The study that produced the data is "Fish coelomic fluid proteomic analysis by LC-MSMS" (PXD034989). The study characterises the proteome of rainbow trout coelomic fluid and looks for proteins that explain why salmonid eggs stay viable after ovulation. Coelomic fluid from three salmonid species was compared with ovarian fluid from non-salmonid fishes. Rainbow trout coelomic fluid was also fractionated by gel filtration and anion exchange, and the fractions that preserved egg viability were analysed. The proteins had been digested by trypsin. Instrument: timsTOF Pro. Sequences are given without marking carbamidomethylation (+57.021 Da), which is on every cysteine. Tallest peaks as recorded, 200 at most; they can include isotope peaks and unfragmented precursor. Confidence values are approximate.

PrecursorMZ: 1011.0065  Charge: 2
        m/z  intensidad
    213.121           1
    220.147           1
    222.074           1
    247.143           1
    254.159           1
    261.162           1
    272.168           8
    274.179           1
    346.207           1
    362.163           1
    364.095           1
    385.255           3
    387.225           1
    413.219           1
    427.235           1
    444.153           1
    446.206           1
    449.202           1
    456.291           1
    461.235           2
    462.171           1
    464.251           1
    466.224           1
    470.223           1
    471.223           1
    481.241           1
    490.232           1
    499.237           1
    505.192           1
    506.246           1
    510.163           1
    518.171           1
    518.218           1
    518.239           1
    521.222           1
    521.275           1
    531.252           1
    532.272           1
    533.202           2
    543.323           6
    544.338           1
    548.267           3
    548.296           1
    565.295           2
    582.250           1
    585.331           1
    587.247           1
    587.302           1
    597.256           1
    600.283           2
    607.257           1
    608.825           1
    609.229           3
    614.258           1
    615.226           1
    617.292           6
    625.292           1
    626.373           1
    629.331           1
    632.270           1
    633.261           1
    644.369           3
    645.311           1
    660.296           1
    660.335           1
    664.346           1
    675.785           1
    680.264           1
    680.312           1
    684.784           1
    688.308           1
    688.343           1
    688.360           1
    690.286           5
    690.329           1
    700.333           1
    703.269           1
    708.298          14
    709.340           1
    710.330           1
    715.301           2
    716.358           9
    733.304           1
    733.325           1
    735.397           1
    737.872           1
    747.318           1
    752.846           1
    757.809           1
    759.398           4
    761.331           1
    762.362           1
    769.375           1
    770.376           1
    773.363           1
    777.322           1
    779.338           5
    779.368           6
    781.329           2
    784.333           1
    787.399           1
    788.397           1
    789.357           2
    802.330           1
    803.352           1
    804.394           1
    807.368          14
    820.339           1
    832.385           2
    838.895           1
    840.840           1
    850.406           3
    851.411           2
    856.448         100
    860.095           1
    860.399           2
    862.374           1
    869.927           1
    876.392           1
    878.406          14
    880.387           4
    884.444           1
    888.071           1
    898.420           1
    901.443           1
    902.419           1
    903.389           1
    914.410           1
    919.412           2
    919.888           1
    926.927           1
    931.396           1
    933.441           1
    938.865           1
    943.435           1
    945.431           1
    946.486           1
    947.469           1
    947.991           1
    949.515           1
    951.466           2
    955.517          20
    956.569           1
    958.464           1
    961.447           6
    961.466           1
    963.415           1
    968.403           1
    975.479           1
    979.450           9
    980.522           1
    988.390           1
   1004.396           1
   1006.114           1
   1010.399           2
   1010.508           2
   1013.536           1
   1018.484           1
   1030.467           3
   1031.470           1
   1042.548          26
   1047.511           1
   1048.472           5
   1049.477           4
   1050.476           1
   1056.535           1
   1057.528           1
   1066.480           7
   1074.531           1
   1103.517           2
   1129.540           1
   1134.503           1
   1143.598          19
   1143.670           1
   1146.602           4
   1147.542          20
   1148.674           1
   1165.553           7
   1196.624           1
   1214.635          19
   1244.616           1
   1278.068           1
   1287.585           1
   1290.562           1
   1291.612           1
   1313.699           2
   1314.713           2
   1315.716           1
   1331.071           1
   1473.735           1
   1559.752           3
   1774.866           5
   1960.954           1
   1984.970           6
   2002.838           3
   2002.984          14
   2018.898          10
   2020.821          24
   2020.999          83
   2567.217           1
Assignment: VFVDSCVATSVPDTSAIPR (prob. 0.99)
PTMs: only the fixed ones
Molecular formula: C87H141N23O30S
Calculated mass: 2019.9935 Da
Precursor mass error: +2.4 ppm
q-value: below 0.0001
Measured neutral mass: 2019.998 Da
Stretches of unproven order: P18-R19
Assigned peaks:
- 247.143: b2
- 254.159: y2-H2O
- 272.168: y2
- 346.207: b3
- 385.255: y3
- 449.202: internal-FVDS
- 456.291: y4
- 461.235: b4
- 543.323: y5
- 548.267: b5
- 644.369: y6
- 690.286: b6-H2O
- 708.298: b6
- 759.398: y7
- 779.368: a7
- 789.357: b7-H2O
- 807.368: b7
- 850.406: a8
- 851.411: a8 isotope
- 856.448: y8
- 860.399: b8-H2O
- 878.406: b8
- 955.517: y9
- 961.447: b9-H2O
- 961.466: y18++
- 979.450: b9
- 1042.548: y10
- 1048.472: b10-H2O
- 1049.477: b10-H2O isotope
- 1050.476: b10-H2O 2nd isotope
- 1066.480: b10
- 1143.598: y11
- 1147.542: b11-H2O
- 1165.553: b11
- 1196.624: y12-H2O
- 1214.635: y12
- 1313.699: y13
- 1314.713: y13 isotope
- 1315.716: y13 2nd isotope
- 1473.735: y14
- 1774.866: y17
- 2020.999: precursor